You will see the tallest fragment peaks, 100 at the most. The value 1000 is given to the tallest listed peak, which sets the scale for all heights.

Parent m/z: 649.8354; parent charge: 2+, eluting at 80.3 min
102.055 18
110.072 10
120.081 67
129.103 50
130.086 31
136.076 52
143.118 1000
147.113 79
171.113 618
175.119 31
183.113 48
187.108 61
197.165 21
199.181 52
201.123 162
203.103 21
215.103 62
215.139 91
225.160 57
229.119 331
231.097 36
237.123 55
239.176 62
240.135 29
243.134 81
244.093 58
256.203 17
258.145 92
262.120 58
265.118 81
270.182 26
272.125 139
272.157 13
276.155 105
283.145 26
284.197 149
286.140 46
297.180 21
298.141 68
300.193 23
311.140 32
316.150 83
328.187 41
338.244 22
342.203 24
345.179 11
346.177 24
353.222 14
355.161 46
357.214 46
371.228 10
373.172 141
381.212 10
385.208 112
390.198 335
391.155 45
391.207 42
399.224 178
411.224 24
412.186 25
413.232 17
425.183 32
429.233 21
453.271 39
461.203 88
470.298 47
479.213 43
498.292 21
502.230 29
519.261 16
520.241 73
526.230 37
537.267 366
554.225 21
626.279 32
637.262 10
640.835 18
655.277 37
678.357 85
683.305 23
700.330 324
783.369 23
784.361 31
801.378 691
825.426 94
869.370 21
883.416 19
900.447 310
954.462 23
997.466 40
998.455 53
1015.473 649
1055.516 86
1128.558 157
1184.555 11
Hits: {"GLIDVTYFNEK": 0.99}
PTMs: none | Elemental formula: C60H91N13O19 | Monoisotopic mass: 1297.6554 Da | Precursor mass error: +0.6 ppm | Source protein: TonB-dependent receptor (Pden_1368, A1B1S5) | Position in protein: 455-465 | Order taken from the database: G1-L2
Ions assigned: a2 143.118, y6 801.378, y8 1015.473, b2 171.113, y4 537.267, y3 390.198, int(ID) 229.119, y5 700.330, y7 900.447, b4 399.224, int(VT) 201.123, y9 1128.558, b3 284.197, y3-NH3 373.172, y2 276.155, y2-H2O 258.145, int(DVT) 316.150, int(TY) 265.118, y1 147.113, y4-NH3 520.241, int(DVT-H2O) 298.141, imm. F 120.081, int(DV) 215.103, int(DV-CO) 187.108, int(NE) 244.093, int(FN) 262.120, int(TY-CO) 237.123, y8-NH3 998.455, imm. Y 136.076, y1-H2O 129.103, int(VT-H2O) 183.113, a5 470.298, int(DVTY) 479.213, int(IDV) 328.187, y8-H2O 997.466, int(TYFN) 526.230, int(YF) 311.140, int(YFN) 425.183, y1-NH3 130.086, int(YF-CO) 283.145, int(TYF) 412.186, int(LID) 342.203, y6-H2O 783.369, y5-NH3 683.305, b5 498.292, int(YFNE) 554.225, int(IDVT) 429.233, y7-NH3 883.416, imm. E 102.055, precursor-H2O++ 640.835, a3 256.203, y4-H2O 519.261, a4 371.228, b4-H2O 381.212
Probable co-eluting peptide: IETEFGGFLER/2 at m/z 649.33, with y1 175.119, b2 243.134, y6 678.357, y7 825.426, y8 954.462, y9 1055.516, y10 1184.555

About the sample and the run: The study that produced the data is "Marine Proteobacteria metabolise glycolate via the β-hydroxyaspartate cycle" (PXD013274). This sample is of Paracoccus denitrificans PD1222 origin. Conditions of this sample: strain: PD1222; material: cells; time: mid-exponential phase; extract: SDS lysate, tryptic peptides (SP3). Proteins were subjected to digestion with trypsin. Mass spectrometer used: Q Exactive.